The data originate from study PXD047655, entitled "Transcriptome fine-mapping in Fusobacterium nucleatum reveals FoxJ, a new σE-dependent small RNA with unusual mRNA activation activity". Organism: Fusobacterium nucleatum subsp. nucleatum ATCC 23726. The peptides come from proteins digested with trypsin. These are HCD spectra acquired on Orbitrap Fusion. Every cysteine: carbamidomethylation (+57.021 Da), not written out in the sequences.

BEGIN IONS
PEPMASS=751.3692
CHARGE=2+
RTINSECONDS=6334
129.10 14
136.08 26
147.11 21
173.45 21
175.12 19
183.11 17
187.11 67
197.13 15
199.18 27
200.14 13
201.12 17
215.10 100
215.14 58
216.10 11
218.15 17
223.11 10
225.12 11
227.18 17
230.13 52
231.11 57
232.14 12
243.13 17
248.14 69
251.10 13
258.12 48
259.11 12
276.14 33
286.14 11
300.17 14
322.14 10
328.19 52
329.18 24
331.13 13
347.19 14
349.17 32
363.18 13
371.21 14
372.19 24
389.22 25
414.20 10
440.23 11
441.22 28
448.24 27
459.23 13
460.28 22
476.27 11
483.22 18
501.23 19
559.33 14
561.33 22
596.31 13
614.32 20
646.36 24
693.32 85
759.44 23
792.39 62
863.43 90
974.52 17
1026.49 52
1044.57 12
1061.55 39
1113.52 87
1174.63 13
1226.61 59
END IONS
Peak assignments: y1 at 175.12, y2 at 232.14, y3 at 363.18, y4 at 476.27, y6 at 693.32, y7 at 792.39, y8 at 863.43, y10 at 1113.52, y11 at 1226.61, b2 at 276.14, b3 at 389.22, b2-H2O at 258.12, b2-NH3 at 259.11, b3-H2O at 371.21, b3-NH3 at 372.19, b4-NH3 at 459.23, a2 at 248.14, LS-H2O internal at 183.11, LS internal at 201.12, SY-CO internal at 223.11, SY internal at 251.10, SYA internal at 322.14, immonium Y at 136.08
Possible identities:
- QFLSYAVGCIMGR: 99%
Mods: only the fixed ones
Chemical formula: C66H104N18O18S2
Calculated monoisotopic mass: 1500.7217 Da
Mass error: +1.4 ppm
From protein: site-specific DNA-methyltransferase (adenine-specific) (HMPREF0397_1331, D5RDP6)
Organism: Fusobacterium nucleatum
Precursor neutral mass: 1500.724 Da
Probably co-isolated: ELSQDAVLWIEAK [z=2] - y1 at 147.11, y2 at 218.15, b2 at 243.13, y3 at 347.19, y4 at 460.28, y5 at 646.36, y6 at 759.44, y9 at 1044.57